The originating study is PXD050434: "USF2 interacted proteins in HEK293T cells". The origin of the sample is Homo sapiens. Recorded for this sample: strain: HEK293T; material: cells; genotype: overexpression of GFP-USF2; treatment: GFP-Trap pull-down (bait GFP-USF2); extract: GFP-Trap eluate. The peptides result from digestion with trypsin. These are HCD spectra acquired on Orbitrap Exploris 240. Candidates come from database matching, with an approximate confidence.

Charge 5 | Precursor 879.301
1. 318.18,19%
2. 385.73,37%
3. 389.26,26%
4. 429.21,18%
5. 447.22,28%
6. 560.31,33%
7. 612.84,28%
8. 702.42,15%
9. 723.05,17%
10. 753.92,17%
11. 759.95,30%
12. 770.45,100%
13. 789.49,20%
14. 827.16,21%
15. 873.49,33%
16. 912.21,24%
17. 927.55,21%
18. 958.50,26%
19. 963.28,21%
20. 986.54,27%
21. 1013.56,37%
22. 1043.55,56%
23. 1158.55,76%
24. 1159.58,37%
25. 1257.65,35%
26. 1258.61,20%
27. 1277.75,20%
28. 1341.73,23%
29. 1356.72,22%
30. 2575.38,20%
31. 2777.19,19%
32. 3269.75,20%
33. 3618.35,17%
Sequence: VIGFKPEEIQTVYKILAAILHLGNLKFVVDGDTPLIENGK
P(correct): 90%
Alternative assignments: none
Theoretical neutral mass: 4391.4508 Da
Explained intensity: 62%
Protein match: Unconventional myosin-Id (MYO1D, O94832)
Residues: 256-295
Taxon: Homo sapiens
Measured neutral mass: 4391.469 Da
Residues the ladder does not order: V1-I9, Q10-V12, Y13-I15, L16-L22, G23-F27, G31-T33, P34-L35, N38-K40
Peak assignments:
y3	318.18
y7^2+	385.73
internal LKF	389.26
y4-H2O	429.21
y4	447.22
y5	560.31
b11-H2O^2+	612.84
y7	770.45
b15^2+	873.49
y18^2+	958.50
b9	1013.56
y10	1043.55
y11	1158.55
y12	1257.65
b12	1341.73
y13	1356.72